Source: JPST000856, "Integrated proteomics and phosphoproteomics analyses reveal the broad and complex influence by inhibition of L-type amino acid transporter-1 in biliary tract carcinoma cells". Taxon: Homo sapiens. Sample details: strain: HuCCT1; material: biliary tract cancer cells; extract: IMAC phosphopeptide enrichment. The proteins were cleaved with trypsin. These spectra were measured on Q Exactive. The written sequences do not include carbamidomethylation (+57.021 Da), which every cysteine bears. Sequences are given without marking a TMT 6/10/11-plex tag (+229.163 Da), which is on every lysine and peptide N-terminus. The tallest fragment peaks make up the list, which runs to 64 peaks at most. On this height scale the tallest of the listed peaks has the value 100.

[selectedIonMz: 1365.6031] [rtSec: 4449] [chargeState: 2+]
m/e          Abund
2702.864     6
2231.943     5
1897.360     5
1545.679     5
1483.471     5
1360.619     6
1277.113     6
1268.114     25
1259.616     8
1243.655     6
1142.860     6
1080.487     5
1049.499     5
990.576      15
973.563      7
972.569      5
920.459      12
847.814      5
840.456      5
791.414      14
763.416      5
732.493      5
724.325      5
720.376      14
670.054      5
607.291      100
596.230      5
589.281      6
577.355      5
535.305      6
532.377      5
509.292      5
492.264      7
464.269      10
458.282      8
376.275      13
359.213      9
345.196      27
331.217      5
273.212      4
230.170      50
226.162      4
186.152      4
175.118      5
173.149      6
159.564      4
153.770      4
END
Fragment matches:
ion	m/z
y1	376.275
y2	532.377
y4	732.493
y6	990.576
b1	345.196
b2	492.264
b3	607.291
b4	720.376
b5	791.414
b6	920.459
y6-H2O	972.569
b3-H2O	589.281
b10-H3PO4	1360.619
a2	464.269
a5	763.416
tag ion	230.170
Plausible peptides:
1. DFDIAEQNES[Phospho]S[Phospho]DEESLRK	near certain, 99%
Calculated mass: 2729.1876 Da
Mass error: +1.5 ppm
Matched intensity: 61%